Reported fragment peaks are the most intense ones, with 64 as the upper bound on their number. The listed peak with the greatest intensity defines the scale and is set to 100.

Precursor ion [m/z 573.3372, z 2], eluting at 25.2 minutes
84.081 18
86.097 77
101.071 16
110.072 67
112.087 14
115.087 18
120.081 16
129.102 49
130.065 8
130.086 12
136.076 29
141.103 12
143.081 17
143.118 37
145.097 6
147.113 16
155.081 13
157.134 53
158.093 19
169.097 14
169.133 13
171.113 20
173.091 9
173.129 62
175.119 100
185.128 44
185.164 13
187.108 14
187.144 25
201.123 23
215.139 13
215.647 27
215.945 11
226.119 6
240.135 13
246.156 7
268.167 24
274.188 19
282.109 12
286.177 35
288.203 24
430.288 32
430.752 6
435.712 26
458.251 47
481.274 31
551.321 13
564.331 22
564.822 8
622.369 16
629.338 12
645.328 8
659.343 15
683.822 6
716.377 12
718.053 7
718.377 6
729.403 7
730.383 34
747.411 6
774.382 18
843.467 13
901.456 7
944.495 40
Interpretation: ALTITTDRVR
Confidence in the match: almost certain
Modified residues: none
Formula: C48H88N16O16
Calculated mass: 1144.6564 Da
Cleavages seen: 6 of 9
Protein: SCP2 domain-containing protein (FRAAL5608, Q0RE70)
Residues: 105-114
Observed mass: 1144.660 Da
Order not fixed by the main ion series: A1-L2, T5-D7
Fragment matches: 175.119 (y1), 274.188 (y2), 430.288 (y3), 747.411 (y6), 430.752 (y7^2), 481.274 (y8^2), 185.128 (b2), 286.177 (b3), 716.377 (b7), 158.093 (y1-17), 629.338 (y5-17), 729.403 (y6-18), 730.383 (y6-17), 843.467 (y7-17), 268.167 (b3-18), 157.134 (a2), 564.331 (p-18^2), 564.822 (p-17^2), 86.097 (imm(L/I)), 112.087 (imm(R-17))

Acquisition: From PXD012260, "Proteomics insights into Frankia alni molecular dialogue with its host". The sample derives from Frankia alni ACN14a. Sample details: strain: ACN14a. Proteolytic enzyme: trypsin. Source instrument: Q Exactive.